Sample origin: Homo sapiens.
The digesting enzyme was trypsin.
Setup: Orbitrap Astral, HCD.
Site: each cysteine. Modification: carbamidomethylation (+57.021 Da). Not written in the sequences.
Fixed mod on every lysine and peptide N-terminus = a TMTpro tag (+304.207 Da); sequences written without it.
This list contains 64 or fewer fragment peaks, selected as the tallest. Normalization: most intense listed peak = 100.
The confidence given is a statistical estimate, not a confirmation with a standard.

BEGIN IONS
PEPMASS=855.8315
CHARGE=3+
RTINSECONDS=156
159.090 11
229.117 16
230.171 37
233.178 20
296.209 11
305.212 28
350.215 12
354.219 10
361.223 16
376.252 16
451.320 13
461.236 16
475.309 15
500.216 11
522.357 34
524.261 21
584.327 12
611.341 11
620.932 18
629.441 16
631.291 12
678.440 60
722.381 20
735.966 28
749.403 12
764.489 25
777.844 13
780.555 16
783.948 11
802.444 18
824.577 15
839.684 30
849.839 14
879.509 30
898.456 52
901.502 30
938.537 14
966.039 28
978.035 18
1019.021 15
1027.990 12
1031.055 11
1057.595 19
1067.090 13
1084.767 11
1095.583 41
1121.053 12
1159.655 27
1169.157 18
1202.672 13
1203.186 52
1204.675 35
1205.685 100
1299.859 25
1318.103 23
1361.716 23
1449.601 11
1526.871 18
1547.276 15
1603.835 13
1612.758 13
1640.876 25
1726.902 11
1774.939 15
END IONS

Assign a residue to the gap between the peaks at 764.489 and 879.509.
The separation is 115.020, consistent with aspartate (D) at residue mass 115.027.

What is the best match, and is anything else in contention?
AKKDDTDDEIAK, very high, 99%

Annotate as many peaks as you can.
{"678.440": "b4²⁺", "1095.583": "y7", "522.357": "y2", "879.509": "y5", "901.502": "b8²⁺", "305.212": "intact tag", "735.966": "b5²⁺", "966.039": "b9²⁺", "764.489": "y4", "620.932": "b3²⁺", "376.252": "b1", "780.555": "a2", "849.839": "prec-H2O³⁺", "451.320": "y1"}

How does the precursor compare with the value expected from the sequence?
The error is -3.0 ppm relative to the theoretical m/z of 855.8341.

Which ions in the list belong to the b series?
b1, b3, b4, b5, b8 and b9.